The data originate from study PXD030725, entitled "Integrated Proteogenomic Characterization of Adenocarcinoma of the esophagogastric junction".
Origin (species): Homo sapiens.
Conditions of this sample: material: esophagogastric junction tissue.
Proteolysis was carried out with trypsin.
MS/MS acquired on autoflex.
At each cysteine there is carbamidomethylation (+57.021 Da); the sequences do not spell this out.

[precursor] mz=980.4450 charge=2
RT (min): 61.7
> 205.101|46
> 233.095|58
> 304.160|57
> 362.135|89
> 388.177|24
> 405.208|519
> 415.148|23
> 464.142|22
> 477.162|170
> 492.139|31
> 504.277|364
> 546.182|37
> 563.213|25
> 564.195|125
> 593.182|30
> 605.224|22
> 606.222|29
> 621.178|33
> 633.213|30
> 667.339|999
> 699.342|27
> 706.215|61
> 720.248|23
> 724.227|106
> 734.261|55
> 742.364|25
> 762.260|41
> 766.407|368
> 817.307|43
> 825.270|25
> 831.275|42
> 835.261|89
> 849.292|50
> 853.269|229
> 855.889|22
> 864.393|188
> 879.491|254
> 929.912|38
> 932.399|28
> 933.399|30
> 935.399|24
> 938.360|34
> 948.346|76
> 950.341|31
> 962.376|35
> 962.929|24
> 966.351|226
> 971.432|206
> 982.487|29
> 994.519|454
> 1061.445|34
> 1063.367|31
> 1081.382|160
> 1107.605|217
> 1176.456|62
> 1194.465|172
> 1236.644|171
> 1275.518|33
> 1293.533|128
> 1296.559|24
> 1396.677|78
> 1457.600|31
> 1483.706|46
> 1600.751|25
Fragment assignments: 304.160 = y2 +ER | 405.208 = y3 +T | 504.277 = y4 +V | 667.339 = y5 +Y | 766.407 = y6 +V | 879.491 = y7 +L | 994.519 = y8 +D | 1107.605 = y9 +L | 1236.644 = y10 +E | 1396.677 = y11 +C | 1483.706 = y12 +S | 742.364 = y12++ | 864.393 = y14++ +ED | 929.912 = y15++ +M | 233.095 = b2 +TM | 362.135 = b3 +E | 477.162 = b4 +D | 564.195 = b5 +S | 724.227 = b6 +C | 853.269 = b7 +E | 966.351 = b8 +L | 1081.382 = b9 +D | 1194.465 = b10 +L | 1293.533 = b11 +V | 546.182 = b5-H2O | 706.215 = b6-H2O | 835.261 = b7-H2O | 948.346 = b8-H2O | 1063.367 = b9-H2O | 1176.456 = b10-H2O | 1275.518 = b11-H2O | 205.101 = a2 | 825.270 = a7 | 938.360 = a8 | 971.432 = prec-H2O++ | 492.139 = int EDSC
Proposed sequence: TMEDSCELDLVYVTER [0.99]
PTMs: only the fixed ones; Elemental formula: C81H130N20O32S2; Monoisotopic mass: 1958.8601 Da; Matched intensity: 87%; Bonds covered: 14 of 15; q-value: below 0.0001; Protein: Tensin-1 (TNS1, Q9HBL0); Location: 131-146; Taxon: Homo sapiens; Measured neutral mass: 1958.875 Da